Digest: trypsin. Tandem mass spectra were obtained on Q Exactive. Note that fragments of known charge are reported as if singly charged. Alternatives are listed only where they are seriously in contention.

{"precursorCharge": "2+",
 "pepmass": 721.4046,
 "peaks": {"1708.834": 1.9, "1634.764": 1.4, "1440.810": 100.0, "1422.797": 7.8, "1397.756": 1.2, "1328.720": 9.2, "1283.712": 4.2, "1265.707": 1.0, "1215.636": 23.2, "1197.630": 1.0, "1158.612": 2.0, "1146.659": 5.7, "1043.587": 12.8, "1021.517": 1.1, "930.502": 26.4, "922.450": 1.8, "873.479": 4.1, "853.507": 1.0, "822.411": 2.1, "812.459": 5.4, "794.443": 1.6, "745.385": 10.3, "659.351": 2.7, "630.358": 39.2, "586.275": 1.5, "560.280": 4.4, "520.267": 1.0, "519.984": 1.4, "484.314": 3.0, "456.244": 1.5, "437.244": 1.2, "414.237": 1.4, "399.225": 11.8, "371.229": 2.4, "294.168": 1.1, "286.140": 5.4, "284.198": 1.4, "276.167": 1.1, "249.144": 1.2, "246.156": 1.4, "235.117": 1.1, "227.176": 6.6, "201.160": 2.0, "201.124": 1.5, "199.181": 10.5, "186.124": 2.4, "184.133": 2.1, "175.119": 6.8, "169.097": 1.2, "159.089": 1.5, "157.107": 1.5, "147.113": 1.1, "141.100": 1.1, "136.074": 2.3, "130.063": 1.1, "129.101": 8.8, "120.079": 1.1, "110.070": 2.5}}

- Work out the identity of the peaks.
  m/z 175.12: y1+ +R
m/z 276.17: y2+ +T
m/z 630.36: y6+
m/z 745.39: y7+ +D
m/z 873.48: y8+ +K
m/z 437.24: y8++
m/z 930.50: y9+ +G
m/z 1043.59: y10+ +I
m/z 1158.61: y11+ +D
m/z 1215.64: y12+ +G
m/z 1328.72: y13+ +L
m/z 227.18: b2+ +LL
m/z 284.20: b3+ +G
m/z 399.23: b4+ +D
m/z 812.46: b8+
m/z 1197.63: y12-H2O+
m/z 794.44: b8-H2O+
m/z 199.18: a2+
m/z 371.23: a4+
m/z 186.12: int. GK
m/z 201.12: int. VT
m/z 286.14: int. LGD
m/z 414.24: int. DIGK
m/z 456.24: int. PTGVT

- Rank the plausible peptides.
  {"LLGDIGKDPTGVTR": "secure"}